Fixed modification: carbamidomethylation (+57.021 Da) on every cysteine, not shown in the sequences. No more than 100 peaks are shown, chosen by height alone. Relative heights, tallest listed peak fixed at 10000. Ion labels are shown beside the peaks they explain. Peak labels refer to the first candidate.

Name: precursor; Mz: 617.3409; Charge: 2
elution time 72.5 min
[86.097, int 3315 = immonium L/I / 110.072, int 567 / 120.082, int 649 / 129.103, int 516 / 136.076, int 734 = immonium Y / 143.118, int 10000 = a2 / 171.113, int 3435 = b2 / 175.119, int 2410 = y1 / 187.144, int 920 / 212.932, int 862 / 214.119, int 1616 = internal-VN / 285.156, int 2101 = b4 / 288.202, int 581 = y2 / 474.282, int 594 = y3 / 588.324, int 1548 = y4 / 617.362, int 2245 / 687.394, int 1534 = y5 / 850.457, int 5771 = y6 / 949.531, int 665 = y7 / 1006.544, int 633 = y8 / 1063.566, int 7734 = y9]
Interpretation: AVGGVYVNWIR
Reliability: firm, 99%
Modified residues: none
Elemental formula: C58H88N16O14
Theoretical neutral mass: 1232.6666 Da
Error: +0.5 ppm
Cleavages seen: 9 of 10
Measured neutral mass: 1232.667 Da
Order taken from the database: A1-V2

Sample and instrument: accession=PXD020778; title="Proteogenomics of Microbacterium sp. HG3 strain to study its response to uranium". The origin of the sample is Microbacterium sp. Sample conditions: strain: HG3. enzyme=trypsin. MS/MS acquired on Q Exactive HF.